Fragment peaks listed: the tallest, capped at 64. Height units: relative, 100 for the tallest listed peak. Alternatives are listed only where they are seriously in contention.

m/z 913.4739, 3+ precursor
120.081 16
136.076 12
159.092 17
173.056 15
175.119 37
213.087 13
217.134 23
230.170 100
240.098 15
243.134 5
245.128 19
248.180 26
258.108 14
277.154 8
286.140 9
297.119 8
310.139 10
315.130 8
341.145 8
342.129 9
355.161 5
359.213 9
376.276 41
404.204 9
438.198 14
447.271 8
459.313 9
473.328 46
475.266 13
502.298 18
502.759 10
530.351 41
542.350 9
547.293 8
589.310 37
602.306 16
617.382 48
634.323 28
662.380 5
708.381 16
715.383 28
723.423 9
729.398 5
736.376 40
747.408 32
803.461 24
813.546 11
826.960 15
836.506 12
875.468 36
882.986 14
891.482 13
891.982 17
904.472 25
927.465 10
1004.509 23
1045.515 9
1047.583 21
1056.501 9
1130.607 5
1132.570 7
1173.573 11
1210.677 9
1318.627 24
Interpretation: (tmt)-ETSSLQEQADILYM(ox)LYTMK(tmt) (favoured) or (tmt)-ETSSLQEQADILYMLYTM(ox)K(tmt) (outside chance)
From protein: Phosphorylase b kinase regulatory subunit alpha, skeletal muscle isoform (PHKA1, P46020)
Residues: 772-790
Peak identities, assuming the first:
120.081 16 unassigned
136.076 12 immonium Y
159.092 17 unassigned
173.056 15 unassigned
175.119 37 unassigned
213.087 13 unassigned
217.134 23 unassigned
230.170 100 cleaved tag
240.098 15 unassigned
243.134 5 unassigned
245.128 19 unassigned
248.180 26 unassigned
258.108 14 unassigned
277.154 8 unassigned
286.140 9 unassigned
297.119 8 unassigned
310.139 10 unassigned
315.130 8 unassigned
341.145 8 unassigned
342.129 9 unassigned
355.161 5 unassigned
359.213 9 b1
376.276 41 y1
404.204 9 unassigned
438.198 14 unassigned
447.271 8 unassigned
459.313 9 unassigned
473.328 46 unassigned
475.266 13 unassigned
502.298 18 unassigned
502.759 10 unassigned
530.351 41 unassigned
542.350 9 unassigned
547.293 8 b3
589.310 37 unassigned
602.306 16 unassigned
617.382 48 unassigned
634.323 28 b4
662.380 5 unassigned
708.381 16 unassigned
715.383 28 unassigned
723.423 9 unassigned
729.398 5 b5-H2O
736.376 40 unassigned
747.408 32 b5
803.461 24 unassigned
813.546 11 unassigned
826.960 15 unassigned
836.506 12 unassigned
875.468 36 b6
882.986 14 unassigned
891.482 13 unassigned
891.982 17 unassigned
904.472 25 unassigned
927.465 10 unassigned
1004.509 23 b7
1045.515 9 unassigned
1047.583 21 unassigned
1056.501 9 unassigned
1130.607 5 y7-CH4SO
1132.570 7 b8
1173.573 11 unassigned
1210.677 9 unassigned
1318.627 24 b10

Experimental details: Species: Homo sapiens. Digest: trypsin. MS/MS on Q Exactive, fragmentation by HCD.